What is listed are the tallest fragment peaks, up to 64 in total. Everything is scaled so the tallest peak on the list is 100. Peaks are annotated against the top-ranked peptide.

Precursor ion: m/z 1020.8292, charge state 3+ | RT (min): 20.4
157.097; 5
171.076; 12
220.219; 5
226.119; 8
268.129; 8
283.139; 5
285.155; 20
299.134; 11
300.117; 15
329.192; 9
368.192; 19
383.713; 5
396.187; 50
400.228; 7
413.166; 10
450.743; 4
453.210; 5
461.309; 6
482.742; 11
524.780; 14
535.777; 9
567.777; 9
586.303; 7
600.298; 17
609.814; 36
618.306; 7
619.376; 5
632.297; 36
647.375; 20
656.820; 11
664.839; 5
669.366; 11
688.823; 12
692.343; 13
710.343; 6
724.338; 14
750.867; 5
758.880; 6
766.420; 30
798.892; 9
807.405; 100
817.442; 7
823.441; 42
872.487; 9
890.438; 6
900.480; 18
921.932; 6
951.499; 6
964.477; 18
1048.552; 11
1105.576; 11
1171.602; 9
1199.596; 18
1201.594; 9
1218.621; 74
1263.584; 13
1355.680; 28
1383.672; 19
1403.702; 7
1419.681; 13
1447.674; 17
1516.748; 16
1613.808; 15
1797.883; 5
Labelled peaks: y3 = 329.192, y4 = 400.228, y7 = 669.366, y8 = 766.420, y8++ = 383.713, y9 = 823.441, y10 = 951.499, y11 = 1048.552, y11++ = 524.780, y12 = 1105.576, y13 = 1218.621, y13++ = 609.814, y15 = 1403.702, y16 = 1516.748, y16++ = 758.880, y17 = 1613.808, y17++ = 807.405, y19 = 1797.883, b1 = 461.309, b3 = 647.375, b5 = 817.442, b6 = 964.477, b6++ = 482.742, b8++ = 567.777, b9 = 1263.584, b9++ = 632.297, b10++ = 688.823, b11 = 1447.674, b11++ = 724.338, b15++ = 921.932, y13-NH3 = 1201.594, y17-NH3++ = 798.892, b6-CH4SO = 900.480, b9-CH4SO = 1199.596, b11-CH4SO = 1383.672, a3 = 619.376, a11 = 1419.681, GV internal = 157.097, P[Oxidation]G internal = 171.076, PQ internal = 226.119, PP[Oxidation]G internal = 268.129, GPQ internal = 283.139, GVAG internal = 285.155, P[Oxidation]GQ internal = 299.134, GEP[Oxidation] internal = 300.117, PP[Oxidation]GQ internal = 396.187, P[Oxidation]GEP[Oxidation] internal = 413.166, P[Oxidation]GPQG internal = 453.210
Candidate peptides:
  [iTRAQ8plex]-RGEP[Oxidation]GM[Oxidation]P[Oxidation]GEP[Oxidation]APP[Oxidation]GQP[Oxidation]GPQGPP[Oxidation]GVAGPR 70%
  something unlisted 30%
Precursor neutral mass: 3059.466 Da

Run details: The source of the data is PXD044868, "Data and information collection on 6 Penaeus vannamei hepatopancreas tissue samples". The biological source of the sample is Penaeus vannamei. Enzymatic digestion was performed using trypsin. Tandem mass spectra were obtained on Q Exactive HF.